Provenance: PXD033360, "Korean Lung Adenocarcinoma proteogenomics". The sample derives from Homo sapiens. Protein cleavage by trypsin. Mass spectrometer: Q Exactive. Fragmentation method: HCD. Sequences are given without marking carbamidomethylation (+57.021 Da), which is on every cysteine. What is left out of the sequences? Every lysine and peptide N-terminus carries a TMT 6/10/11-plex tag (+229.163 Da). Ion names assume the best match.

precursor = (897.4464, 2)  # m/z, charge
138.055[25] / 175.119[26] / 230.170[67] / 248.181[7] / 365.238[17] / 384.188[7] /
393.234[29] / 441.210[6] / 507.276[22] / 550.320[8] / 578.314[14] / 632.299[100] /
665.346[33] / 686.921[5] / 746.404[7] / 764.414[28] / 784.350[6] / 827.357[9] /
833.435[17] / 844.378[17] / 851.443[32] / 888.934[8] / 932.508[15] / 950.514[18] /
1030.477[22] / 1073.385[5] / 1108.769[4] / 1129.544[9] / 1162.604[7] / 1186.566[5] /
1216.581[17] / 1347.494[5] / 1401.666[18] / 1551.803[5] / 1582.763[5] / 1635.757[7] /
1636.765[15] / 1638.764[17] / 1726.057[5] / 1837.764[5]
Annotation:
175.119 → y1
230.170 → tag ion
365.238 → a1
384.188 → y3-NH3
393.234 → b1
441.210 → y4-NH3
507.276 → b2
550.320 → a3
578.314 → b3
632.299 → y6
665.346 → b4
746.404 → b5-H2O
764.414 → b5
827.357 → y8-NH3
833.435 → b6-H2O
844.378 → y8
851.443 → b6
888.934 → precursor-NH3++
932.508 → b7-H2O
950.514 → b7
1030.477 → y10
1129.544 → y11
1162.604 → b9
1216.581 → y12
1401.666 → y14
Rank 1: YNASVSVPDSSGPER
Match confidence: 0.99
Mods: only the fixed ones; Formula: C73[13C]4H121N20[15N]O28; Cleavages seen: 9 of 14; Source protein: Heterogeneous nuclear ribonucleoprotein K (HNRNPK, P61978); Termini: one end was not made by the enzyme; Order taken from the database: P8-D9, S10-E14